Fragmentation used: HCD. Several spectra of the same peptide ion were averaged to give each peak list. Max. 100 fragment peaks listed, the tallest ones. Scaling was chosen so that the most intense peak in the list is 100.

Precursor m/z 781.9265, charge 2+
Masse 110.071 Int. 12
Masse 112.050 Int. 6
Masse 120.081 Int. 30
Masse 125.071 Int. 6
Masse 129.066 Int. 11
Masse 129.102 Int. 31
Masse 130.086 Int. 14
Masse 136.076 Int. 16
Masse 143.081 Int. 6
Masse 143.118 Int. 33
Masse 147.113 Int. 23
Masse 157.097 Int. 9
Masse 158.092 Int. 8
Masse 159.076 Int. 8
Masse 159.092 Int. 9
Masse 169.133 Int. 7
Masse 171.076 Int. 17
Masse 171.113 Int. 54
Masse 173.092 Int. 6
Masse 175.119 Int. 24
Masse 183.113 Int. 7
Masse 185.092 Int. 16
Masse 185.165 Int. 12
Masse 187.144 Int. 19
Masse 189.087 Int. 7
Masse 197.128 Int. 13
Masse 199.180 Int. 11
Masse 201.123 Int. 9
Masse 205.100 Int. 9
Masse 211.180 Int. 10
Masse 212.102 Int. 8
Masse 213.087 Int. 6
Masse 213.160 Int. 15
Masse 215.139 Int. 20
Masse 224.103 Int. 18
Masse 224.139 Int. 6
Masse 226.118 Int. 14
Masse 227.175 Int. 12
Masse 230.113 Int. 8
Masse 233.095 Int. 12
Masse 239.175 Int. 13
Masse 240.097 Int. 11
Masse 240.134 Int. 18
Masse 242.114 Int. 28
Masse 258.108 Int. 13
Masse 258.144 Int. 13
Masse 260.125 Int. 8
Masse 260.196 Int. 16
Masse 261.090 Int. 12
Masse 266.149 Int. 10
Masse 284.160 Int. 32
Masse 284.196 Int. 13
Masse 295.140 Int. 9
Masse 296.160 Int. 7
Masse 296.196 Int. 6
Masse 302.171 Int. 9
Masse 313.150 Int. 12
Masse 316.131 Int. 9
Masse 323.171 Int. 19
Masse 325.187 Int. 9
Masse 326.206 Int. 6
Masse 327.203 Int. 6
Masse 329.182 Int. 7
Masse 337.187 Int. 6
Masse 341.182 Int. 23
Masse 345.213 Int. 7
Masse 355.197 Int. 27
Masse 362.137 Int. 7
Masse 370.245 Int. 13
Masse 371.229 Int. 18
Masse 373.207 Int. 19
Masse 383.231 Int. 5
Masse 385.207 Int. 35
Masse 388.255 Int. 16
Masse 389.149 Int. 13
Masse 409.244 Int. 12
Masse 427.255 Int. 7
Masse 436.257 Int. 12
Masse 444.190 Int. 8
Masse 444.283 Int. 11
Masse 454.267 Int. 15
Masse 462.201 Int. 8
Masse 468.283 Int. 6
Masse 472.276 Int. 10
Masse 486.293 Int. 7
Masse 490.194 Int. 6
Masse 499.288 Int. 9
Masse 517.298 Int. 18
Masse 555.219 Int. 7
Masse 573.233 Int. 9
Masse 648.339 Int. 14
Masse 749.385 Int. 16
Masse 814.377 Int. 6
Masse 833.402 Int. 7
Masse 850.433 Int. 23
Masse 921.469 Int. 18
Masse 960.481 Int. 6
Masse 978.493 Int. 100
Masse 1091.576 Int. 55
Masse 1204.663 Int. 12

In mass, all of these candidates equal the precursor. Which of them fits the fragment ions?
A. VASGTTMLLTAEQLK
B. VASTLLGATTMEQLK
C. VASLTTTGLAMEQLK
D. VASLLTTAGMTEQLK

B, that is, VASTLLGATTMEQLK.

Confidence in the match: 99%
Identified fragments:
- y_1-18, 129.102
- y_1-17, 130.086
- a_2, 143.118
- y_1, 147.113
- b_2, 171.113
- internal GAT-18, 212.102
- internal GAT, 230.113
- b_3-18, 240.134
- internal AST-18, 242.114
- b_3, 258.144
- internal AST, 260.125
- y_2, 260.196
- internal STL-18, 284.160
- internal LLG, 284.196
- internal STL, 302.171
- b_4-18, 341.182
- internal TME, 362.137
- y_3-18, 370.245
- y_3-17, 371.229
- internal ASTL, 373.207
- y_3, 388.255
- internal MEQ, 389.149
- a_5, 444.283
- b_5-18, 454.267
- b_5, 472.276
- internal TMEQ, 490.194
- y_4-18, 499.288
- y_4, 517.298
- y_5, 648.339
- y_6, 749.385
- y_7-17, 833.402
- y_7, 850.433
- y_8, 921.469
- y_9-18, 960.481
- y_9, 978.493
- y_10, 1091.576
- y_11, 1204.663